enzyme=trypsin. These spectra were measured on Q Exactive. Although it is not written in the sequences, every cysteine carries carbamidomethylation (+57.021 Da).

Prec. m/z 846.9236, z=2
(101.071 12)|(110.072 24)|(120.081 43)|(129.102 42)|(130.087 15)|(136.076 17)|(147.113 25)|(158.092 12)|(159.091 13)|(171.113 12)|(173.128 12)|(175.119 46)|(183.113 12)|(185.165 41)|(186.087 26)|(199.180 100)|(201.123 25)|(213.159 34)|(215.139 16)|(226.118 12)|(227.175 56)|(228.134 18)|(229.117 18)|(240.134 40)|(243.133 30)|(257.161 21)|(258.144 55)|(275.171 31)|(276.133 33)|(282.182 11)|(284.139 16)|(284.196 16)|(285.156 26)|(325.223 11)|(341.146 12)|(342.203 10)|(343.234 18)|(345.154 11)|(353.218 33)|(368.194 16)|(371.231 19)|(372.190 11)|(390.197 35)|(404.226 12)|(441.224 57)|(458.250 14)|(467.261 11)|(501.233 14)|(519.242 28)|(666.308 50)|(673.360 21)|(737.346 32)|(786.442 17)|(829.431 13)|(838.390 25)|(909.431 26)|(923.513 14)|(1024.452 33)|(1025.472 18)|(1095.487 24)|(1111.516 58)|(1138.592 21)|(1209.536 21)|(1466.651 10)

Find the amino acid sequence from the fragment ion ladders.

Precursor (2+) at m/z 846.9236: neutral mass 1691.833 Da.

With water plus a proton (19.018) as the starting point, the y ladder from the C-terminus reads:
y1 147.113: +128.095 = K
y2 275.171: +128.058 = Q
y3 390.197: +115.026 = D
y4 519.242: +129.045 = E
y5 666.308: +147.066 = F
y6 737.346: +71.038 = A
y7 838.390: +101.044 = T
y8 909.431: +71.041 = A
y9 1024.452: +115.021 = D
y10 1095.487: +71.035 = A
y11 1209.536: +114.049 = N
Remaining mass between the last y ion and MH+: 483.30 = a gap of unknown composition

Start at 1.007 (a proton) and follow the b series from the N-terminus:
b2 227.175: +226.168 = a gap consistent with L/I + L/I
b3 284.196: +57.021 = G
b4 371.231: +87.035 = S

Across the two ladders, b 371.231 to the complement of y 1209.536: 113.08 = L/I

What the steps support is [226.168]GSLNADATAFEDQK; they leave the rest open. Leu and Ile weigh the same, so both are written L.

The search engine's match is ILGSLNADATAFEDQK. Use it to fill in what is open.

The gap of 226.168 is IL, calculated 226.168.
Its calculated mass is 1691.837 Da, and the precursor gives 1691.833.

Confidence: firm
Fragment assignments: a2+ at 199.180 | b2+ at 227.175 | y2-NH3+ at 258.144 | y5+ at 666.308 | immonium F at 120.081 | y1-H2O+ at 129.102 | y3+ at 390.197 | y9+ at 1024.452 | b4-H2O+ at 353.218 | y6+ at 737.346 | y2+ at 275.171 | y4+ at 519.242 | y8+ at 909.431 | int NA at 186.087 | int SL at 201.123 | y1+ at 147.113 | y7+ at 838.390 | y10+ at 1095.487 | y2-H2O+ at 257.161 | y11+ at 1209.536 | b4+ at 371.231 | a4+ at 343.234 | int LN at 228.134 | b3+ at 284.196 | y1-NH3+ at 130.087 | y4-H2O+ at 501.233 | int LG at 171.113 | int SL-H2O at 183.113 | int NA-CO at 158.092 | immonium Q at 101.071 | int SL-CO at 173.128 | y3-H2O+ at 372.190